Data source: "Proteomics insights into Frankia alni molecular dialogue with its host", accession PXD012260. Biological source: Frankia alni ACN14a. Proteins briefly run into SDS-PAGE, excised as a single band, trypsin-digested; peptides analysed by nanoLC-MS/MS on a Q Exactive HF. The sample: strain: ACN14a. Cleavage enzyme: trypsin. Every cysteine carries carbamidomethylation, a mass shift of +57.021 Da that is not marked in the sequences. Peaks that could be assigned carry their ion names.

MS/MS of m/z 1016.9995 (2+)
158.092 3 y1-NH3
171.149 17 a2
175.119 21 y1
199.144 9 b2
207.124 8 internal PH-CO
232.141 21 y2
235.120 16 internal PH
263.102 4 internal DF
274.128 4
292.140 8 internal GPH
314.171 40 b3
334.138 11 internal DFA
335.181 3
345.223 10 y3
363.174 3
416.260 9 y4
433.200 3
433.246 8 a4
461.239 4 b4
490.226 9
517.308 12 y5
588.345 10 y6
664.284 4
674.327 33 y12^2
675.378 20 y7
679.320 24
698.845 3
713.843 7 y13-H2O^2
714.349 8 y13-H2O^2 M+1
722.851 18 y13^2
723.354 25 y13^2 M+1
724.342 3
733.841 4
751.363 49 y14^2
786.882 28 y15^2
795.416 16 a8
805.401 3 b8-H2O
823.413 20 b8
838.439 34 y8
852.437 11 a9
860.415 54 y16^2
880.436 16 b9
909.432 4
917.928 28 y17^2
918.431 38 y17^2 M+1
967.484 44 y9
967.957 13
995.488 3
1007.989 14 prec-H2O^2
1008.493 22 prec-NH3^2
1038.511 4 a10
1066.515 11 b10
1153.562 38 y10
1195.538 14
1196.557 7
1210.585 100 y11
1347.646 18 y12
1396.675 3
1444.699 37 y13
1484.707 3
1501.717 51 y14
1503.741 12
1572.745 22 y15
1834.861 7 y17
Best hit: VVDFAGPHGWEYSATALGR
Estimated confidence: very high
PTMs: none; Calculated monoisotopic mass: 2031.9803 Da; Intensity explained: 89%; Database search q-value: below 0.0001; From protein: Type 1 encapsulin shell protein (FRAAL4503, Q0RH88); Position in protein: 36-54; Taxon: Frankia alni; Measured neutral mass: 2031.984 Da; Order not fixed by the main ion series: none